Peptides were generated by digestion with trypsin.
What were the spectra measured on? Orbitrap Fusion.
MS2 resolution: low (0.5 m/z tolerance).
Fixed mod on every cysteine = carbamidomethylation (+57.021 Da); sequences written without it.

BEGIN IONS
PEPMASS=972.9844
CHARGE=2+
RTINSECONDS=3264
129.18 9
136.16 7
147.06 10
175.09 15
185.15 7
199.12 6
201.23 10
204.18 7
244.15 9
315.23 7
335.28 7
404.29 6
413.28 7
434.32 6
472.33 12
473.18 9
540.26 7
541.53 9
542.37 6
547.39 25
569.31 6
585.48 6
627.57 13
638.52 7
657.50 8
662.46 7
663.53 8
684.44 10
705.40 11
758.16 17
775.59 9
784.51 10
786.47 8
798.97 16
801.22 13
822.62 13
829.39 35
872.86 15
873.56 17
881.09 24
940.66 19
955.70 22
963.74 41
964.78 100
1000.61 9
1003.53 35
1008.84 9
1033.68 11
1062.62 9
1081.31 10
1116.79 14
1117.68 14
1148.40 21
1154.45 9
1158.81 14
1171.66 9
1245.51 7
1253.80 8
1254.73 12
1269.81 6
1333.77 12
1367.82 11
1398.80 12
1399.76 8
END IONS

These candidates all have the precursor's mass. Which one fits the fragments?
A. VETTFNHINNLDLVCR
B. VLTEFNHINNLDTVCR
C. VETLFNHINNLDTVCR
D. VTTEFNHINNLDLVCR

Candidate D: VTTEFNHINNLDLVCR. Series b and y, matched ions: 16 for A, 4 for B, 4 for C and 19 for D.

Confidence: near certain
Peak labels:
mz,ion
175.09,y1
201.23,b2
335.28,y2
413.28,b4-H2O
434.32,y3
547.39,y4
627.57,y10^2
662.46,y5
684.44,y11^2
758.16,y12^2
775.59,y6
822.62,y13^2
829.39,b7
963.74,prec-H2O^2
1003.53,y8
1116.79,y9
1253.80,y10
1367.82,y11
1398.80,b12
1399.76,b12 M+1